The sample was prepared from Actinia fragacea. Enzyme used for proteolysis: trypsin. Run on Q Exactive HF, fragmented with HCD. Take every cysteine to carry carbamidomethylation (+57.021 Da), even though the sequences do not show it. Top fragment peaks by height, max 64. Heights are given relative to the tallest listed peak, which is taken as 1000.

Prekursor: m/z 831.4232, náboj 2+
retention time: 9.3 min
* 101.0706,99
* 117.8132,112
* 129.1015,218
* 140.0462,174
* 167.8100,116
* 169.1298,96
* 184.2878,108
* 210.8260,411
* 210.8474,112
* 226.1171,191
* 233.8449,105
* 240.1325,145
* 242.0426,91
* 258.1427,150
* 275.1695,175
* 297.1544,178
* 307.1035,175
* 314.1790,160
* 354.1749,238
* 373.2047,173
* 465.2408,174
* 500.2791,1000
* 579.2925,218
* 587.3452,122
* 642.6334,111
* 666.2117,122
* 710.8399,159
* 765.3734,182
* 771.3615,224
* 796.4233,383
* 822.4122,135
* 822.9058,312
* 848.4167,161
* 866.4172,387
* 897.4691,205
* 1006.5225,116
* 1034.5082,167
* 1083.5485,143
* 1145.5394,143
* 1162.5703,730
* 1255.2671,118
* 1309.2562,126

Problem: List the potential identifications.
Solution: KGQHQWTPAQPQQK, 99%

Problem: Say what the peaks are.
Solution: 101.0706 immonium Q | 129.1015 y1-H2O | 226.1171 int(QP) | 258.1427 y2-NH3 | 275.1695 y2 | 297.1544 b3-NH3 | 314.1790 b3 | 354.1749 int(QPQ) | 500.2791 y4 | 579.2925 b5 | 765.3734 b6 | 796.4233 y7 | 822.4122 parent-H2O^2 | 822.9058 parent-NH3^2 | 848.4167 b7-H2O | 866.4172 b7 | 897.4691 y8 | 1034.5082 b9 | 1083.5485 y9 | 1145.5394 b10-NH3 | 1162.5703 b10

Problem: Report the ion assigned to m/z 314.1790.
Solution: The peak at m/z 314.1790 belongs to b3, i.e. the first 3 residues (KGQ), charge 1+.